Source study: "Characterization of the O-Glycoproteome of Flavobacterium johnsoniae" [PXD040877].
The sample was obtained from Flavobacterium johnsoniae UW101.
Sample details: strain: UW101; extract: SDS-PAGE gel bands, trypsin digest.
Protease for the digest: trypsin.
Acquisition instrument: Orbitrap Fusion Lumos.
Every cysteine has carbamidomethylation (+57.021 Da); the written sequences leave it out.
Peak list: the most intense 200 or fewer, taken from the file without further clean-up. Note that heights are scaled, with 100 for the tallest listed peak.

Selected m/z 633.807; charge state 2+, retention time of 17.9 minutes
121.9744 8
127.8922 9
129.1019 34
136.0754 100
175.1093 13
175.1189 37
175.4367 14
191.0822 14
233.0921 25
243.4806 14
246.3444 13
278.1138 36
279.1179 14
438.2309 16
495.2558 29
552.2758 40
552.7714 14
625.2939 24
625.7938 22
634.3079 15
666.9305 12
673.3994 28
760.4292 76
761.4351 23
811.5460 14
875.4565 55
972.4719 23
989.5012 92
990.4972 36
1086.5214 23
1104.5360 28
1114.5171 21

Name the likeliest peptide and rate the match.
YNNDSEQLKR
Est. probability: 0.99
Other possibilities: -

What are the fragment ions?
136.0754: imm(Y)
989.5012: y8+
760.4292: y6+
875.4565: y7+
552.2758: y9++
175.1189: y1+
278.1138: b2+
990.4972: y8+ iso1
495.2558: y8++
673.3994: y5+
625.2939: precursor-NH3++
761.4351: y6+ iso1
972.4719: y8-NH3+
1086.5214: y9-NH3+
625.7938: precursor-NH3++ iso1
438.2309: y7++
279.1179: b2+ iso1

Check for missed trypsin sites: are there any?
1 in total, after K9.

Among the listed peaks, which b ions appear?
b2.

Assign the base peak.
The signal at m/z 136.0754 is annotated imm(Y): the immonium ion of tyrosine.